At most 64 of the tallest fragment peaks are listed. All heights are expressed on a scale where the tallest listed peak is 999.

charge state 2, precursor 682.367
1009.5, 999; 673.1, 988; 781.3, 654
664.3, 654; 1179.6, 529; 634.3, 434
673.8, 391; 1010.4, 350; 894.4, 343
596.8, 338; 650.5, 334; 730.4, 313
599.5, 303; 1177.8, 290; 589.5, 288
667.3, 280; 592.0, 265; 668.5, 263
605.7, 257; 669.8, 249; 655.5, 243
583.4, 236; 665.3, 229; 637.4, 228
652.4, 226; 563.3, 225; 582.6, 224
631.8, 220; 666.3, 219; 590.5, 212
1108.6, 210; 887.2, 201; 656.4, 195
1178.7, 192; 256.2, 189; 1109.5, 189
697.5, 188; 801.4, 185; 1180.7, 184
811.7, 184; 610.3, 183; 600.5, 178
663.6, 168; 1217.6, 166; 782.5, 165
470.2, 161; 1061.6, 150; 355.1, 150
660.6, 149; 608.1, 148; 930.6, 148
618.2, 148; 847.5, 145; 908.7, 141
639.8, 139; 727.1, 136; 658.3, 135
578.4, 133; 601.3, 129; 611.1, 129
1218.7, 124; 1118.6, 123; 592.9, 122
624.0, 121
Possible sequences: {"LAAVDLFAEMGVK": 0.99}
Modified residues: none
Share of listed intensity explained: 43%
Bond coverage: 11 of 12
Protein: Uncharacterized protein (KP509_06G023000, A0A8T2UM29)
Observed mass: 1362.719 Da
Order not shown by the fragments: L1-A2
Peak assignments:
m/z 563.3: y(5)
m/z 634.3: y(6)
m/z 781.3: y(7)
m/z 894.4: y(8)
m/z 1009.5: y(9)
m/z 1108.6: y(10)
m/z 1179.6: y(11)
m/z 256.2: b(3)
m/z 355.1: b(4)
m/z 470.2: b(5)
m/z 583.4: b(6)
m/z 730.4: b(7)
m/z 801.4: b(8)
m/z 930.6: b(9)
m/z 1061.6: b(10)
m/z 1118.6: b(11)
m/z 1217.6: b(12)
m/z 673.1: precursor-H2O 2+
m/z 782.5: y(7) isotope
m/z 1010.4: y(9) isotope
m/z 1180.7: y(11) isotope
m/z 1218.7: b(12) isotope

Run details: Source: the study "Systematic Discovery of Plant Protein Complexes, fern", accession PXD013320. The biological material was derived from Ceratopteris richardii. Conditions of this sample: run type: fraction series; material: frond extract; extract: native extract, size exclusion chromatography. Proteins were digested with trypsin. Spectra were acquired on Orbitrap Fusion. MS2 resolution: low (0.5 m/z tolerance).